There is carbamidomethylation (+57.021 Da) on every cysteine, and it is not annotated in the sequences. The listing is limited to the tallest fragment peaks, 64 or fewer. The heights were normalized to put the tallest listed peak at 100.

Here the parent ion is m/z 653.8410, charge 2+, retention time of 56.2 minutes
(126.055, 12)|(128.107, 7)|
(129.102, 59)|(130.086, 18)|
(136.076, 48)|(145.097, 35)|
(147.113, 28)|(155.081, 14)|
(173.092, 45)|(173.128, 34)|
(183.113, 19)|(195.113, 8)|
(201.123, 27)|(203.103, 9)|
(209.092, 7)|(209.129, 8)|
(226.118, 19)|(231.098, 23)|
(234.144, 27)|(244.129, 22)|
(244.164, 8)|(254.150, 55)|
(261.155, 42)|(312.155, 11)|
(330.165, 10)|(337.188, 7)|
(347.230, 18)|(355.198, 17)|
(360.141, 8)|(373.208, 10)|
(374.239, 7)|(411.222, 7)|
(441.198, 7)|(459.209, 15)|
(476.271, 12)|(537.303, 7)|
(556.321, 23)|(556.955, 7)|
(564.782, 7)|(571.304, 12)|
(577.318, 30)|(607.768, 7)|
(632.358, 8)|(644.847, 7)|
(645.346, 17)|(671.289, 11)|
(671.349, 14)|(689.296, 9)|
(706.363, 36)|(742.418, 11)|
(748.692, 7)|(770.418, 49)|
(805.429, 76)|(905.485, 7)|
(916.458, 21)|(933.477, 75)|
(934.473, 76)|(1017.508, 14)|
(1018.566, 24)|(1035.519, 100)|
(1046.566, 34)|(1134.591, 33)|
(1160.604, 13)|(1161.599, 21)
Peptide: ATVTEVETEISK (confident, 99%)
Elemental formula: C55H95N13O23
Theoretical neutral mass: 1305.6664 Da
Precursor error: +0.8 ppm
Bonds covered: 10 of 11
Neutral mass: 1305.667 Da
Peak identities:
129.10,y(1)-H2O
130.09,y(1)-NH3
145.10,a(2)
147.11,y(1)
155.08,b(2)-H2O
173.09,b(2)
173.13,int(TV-CO)
183.11,int(TV-H2O)
201.12,int(TV)
203.10,int(TE-CO)
231.10,int(TE)
234.14,y(2)
244.16,a(3)
254.15,b(3)-H2O
312.16,int(VTE-H2O)
330.17,int(VTE)
347.23,y(3)
355.20,b(4)-H2O
360.14,int(ETE)
373.21,b(4)
459.21,int(TEVE)
476.27,y(4)
577.32,y(5)
706.36,y(6)
805.43,y(7)
916.46,y(8)-H2O
934.47,y(8)
1017.51,y(9)-H2O
1035.52,y(9)
1134.59,y(10)

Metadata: Source species: Trichoplusia ni. Recorded for this sample: strain: High Five cells; material: purified recombinant human UBR4/KCMF1/CALM1 complex with copurified insect proteins; extract: HisTrap affinity and size-exclusion purification. Digestion: trypsin. The peptide ions were fragmented by HCD; the mass spectrometer was Orbitrap Exploris 480.